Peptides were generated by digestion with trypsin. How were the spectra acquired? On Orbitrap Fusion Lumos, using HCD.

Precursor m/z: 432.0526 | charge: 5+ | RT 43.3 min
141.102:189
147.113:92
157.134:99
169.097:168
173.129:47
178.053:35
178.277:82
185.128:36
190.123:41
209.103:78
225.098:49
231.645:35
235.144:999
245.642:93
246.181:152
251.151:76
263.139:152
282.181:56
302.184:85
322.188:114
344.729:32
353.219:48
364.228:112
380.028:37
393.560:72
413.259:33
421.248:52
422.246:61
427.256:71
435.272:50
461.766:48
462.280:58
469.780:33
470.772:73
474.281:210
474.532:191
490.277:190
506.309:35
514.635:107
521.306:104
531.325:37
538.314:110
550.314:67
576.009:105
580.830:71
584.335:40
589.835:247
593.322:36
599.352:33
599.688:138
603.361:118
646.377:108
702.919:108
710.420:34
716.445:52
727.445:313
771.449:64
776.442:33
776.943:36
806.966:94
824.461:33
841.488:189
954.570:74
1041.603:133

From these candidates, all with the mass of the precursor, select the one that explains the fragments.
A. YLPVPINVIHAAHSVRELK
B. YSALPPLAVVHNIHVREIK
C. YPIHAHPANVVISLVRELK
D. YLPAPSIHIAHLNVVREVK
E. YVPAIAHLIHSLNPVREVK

The answer is E. Matches among the b and y ions: 1 for A, 1 for B, 2 for C, 3 for D and 21 for E.

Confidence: 0.99
Fragment ions: {"y(1)": 147.113, "y(2)": 246.181, "y(4)": 531.325, "y(6)": 727.445, "y(6)^2": 364.228, "y(7)": 841.488, "y(7)^2": 421.248, "y(8)": 954.570, "y(9)": 1041.603, "y(9)^2": 521.306, "y(10)^2": 589.835, "y(10)^3": 393.560, "y(11)^2": 646.377, "y(12)^2": 702.919, "y(13)^2": 771.449, "y(13)^3": 514.635, "y(14)^2": 806.966, "y(14)^3": 538.314, "y(15)^3": 576.009, "y(16)^3": 599.688, "b(2)": 263.139, "y(6)-NH3": 710.420, "y(7)-NH3": 824.461, "y(10)-H2O^2": 580.830, "a(2)": 235.144, "internal PA-CO": 141.102, "internal AI-CO": 157.134, "internal PA": 169.097, "internal AI": 185.128, "internal AH": 209.103, "internal HS": 225.098, "internal HL": 251.151, "internal PAI": 282.181, "internal IAH": 322.188, "internal PAIA": 353.219, "internal IAHL": 435.272, "internal PAIAH": 490.277, "internal PAIAHL": 603.361}